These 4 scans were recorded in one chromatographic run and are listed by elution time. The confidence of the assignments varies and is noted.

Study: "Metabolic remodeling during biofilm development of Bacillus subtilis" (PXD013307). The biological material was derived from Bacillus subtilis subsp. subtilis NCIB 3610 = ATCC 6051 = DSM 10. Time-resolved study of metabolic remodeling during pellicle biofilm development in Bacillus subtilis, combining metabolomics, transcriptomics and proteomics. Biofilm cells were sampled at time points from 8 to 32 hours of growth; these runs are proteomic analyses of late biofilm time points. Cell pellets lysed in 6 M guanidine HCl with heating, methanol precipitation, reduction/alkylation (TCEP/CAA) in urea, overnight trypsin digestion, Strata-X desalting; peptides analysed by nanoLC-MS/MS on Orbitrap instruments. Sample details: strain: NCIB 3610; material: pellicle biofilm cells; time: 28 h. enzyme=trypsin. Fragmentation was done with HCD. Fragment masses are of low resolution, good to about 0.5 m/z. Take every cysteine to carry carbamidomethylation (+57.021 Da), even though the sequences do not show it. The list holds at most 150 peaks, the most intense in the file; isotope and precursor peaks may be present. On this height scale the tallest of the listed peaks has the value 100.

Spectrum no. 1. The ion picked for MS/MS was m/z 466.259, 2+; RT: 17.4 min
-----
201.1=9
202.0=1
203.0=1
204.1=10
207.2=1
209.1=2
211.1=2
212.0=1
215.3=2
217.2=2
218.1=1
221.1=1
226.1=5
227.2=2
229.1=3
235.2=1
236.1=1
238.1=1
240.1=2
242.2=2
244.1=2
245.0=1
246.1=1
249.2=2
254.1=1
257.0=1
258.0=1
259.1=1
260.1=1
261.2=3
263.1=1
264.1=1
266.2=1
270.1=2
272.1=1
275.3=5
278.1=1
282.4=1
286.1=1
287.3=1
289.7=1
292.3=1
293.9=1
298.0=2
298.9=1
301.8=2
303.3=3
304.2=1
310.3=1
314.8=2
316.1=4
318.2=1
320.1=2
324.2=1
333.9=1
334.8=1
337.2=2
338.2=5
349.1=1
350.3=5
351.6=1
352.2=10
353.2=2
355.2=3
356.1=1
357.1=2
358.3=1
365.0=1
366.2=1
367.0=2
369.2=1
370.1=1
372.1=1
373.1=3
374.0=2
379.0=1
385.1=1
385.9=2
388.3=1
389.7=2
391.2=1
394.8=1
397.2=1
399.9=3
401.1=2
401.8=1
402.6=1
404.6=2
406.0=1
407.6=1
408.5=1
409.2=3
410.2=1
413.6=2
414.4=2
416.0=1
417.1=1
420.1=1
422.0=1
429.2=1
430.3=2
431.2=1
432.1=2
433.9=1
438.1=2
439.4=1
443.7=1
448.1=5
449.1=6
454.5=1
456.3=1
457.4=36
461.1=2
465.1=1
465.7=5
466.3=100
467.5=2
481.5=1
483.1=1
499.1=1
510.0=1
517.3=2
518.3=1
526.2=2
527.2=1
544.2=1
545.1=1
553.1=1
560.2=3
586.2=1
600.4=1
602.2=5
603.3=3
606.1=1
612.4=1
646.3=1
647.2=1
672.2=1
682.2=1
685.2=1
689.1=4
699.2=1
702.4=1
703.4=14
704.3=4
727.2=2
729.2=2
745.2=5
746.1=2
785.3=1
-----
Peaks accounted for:
a2	201.1
b2	229.1
y2	275.3
b3	286.1
y6++	352.2
y3	388.3
precursor-H2O++	457.4
b5	544.2
y6	703.4
y6 M+1	704.3
Top candidate: EVGEEIKK (probable)
Theoretical neutral mass: 930.5022 Da
Protein match: Serine--tRNA ligase (serS, P37464)
Protein's organism: Bacillus subtilis
Measured neutral mass: 930.503 Da
Residues the ladder does not order: E1-V2

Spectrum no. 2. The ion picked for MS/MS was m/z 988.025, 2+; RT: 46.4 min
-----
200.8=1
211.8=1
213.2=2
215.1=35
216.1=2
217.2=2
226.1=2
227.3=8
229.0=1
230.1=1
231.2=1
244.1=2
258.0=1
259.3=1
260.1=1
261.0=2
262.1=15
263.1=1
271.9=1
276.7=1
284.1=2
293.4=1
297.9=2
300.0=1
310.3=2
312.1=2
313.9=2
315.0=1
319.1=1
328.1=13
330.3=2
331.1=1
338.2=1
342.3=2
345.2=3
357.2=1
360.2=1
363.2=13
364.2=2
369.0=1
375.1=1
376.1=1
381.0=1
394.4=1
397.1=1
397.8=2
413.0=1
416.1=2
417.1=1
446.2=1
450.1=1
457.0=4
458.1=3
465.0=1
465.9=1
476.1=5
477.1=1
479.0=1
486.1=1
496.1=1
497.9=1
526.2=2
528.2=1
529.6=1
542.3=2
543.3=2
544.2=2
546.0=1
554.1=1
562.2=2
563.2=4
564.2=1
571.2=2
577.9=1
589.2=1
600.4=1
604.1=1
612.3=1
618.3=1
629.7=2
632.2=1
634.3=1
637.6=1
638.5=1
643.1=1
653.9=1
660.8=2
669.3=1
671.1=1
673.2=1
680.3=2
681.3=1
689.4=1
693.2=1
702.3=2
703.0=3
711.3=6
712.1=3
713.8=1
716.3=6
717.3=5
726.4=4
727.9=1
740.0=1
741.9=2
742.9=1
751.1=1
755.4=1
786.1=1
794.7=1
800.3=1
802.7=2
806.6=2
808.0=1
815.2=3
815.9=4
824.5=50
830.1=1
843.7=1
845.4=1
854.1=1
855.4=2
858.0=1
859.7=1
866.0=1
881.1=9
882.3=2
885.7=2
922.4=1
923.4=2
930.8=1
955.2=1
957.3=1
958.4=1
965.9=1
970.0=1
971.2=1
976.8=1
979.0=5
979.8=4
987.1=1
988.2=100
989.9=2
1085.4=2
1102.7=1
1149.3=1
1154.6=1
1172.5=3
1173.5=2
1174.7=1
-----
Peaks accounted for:
b2	215.1
y2-H2O	244.1
y2	262.1
b3	328.1
y3	363.2
y3 M+1	364.2
y4	476.1
y4 M+1	477.1
a5	526.2
y5	563.2
y5 M+1	564.2
y12++	711.3
y6	726.4
y14++	824.5
y7	855.4
y15++	881.1
precursor-H2O++	979.0
Top candidate: DVIPETPVRIEYSLTDK (secure)
Theoretical neutral mass: 1974.0310 Da
Protein match: Uncharacterized HTH-type transcriptional regulator YvaP (yvaP, O32238)
Protein's organism: Bacillus subtilis
Measured neutral mass: 1974.035 Da
Residues the ladder does not order: D1-V2, P4-E5, T6-I10, D16-K17

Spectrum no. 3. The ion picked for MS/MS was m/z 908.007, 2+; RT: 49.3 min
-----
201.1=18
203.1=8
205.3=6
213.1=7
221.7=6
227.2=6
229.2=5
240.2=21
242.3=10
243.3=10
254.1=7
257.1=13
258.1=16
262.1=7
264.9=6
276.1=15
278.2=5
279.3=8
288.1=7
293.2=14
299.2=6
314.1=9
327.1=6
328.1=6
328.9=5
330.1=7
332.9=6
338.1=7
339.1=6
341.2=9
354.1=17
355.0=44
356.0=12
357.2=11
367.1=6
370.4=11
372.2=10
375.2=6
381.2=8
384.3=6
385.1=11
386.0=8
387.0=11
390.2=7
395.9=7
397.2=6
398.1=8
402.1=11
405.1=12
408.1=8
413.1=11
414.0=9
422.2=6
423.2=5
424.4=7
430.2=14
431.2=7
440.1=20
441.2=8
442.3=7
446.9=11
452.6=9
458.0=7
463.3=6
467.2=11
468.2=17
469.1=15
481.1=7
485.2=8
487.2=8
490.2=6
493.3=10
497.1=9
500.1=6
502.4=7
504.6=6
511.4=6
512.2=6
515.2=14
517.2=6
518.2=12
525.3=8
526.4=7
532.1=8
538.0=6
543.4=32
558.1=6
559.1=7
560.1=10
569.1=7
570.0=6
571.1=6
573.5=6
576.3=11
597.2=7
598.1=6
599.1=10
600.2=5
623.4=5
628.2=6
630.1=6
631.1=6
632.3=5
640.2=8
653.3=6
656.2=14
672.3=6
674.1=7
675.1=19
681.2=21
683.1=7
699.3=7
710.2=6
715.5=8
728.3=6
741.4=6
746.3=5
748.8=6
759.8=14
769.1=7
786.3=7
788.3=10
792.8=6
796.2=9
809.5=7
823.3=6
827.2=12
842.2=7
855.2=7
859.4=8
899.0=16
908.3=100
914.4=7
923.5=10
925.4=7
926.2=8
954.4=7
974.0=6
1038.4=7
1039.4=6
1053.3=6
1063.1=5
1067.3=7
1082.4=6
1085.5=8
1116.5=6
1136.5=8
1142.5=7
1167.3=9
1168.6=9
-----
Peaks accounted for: none made
Top candidate: unassigned
Measured neutral mass: 1813.999 Da

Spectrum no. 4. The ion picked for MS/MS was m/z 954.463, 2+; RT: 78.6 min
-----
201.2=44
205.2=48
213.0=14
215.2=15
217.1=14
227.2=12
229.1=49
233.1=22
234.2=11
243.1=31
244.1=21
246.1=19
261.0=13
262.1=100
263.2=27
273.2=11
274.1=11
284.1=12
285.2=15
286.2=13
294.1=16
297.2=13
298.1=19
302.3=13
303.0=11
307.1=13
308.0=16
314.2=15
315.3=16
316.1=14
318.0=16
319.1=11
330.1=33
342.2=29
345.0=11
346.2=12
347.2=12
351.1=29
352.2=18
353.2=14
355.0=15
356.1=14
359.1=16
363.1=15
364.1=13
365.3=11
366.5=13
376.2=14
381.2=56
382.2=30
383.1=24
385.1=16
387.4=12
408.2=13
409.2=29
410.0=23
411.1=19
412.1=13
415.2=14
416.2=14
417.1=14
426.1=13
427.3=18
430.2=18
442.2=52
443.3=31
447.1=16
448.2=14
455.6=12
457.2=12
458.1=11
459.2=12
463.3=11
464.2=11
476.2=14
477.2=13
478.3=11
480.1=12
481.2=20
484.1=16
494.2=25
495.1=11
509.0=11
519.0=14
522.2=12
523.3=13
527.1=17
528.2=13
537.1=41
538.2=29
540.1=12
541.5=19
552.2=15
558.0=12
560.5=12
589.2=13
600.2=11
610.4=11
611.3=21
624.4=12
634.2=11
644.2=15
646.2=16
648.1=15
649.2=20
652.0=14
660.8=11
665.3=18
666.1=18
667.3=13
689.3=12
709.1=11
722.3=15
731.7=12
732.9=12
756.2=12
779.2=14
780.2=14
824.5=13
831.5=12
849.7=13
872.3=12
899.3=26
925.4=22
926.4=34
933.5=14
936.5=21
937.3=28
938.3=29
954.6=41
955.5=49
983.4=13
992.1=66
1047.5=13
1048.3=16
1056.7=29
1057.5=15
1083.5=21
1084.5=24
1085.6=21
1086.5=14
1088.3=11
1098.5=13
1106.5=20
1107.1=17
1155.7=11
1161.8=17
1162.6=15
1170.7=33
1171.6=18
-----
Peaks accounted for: none made
Top candidate: unknown
Measured neutral mass: 1906.911 Da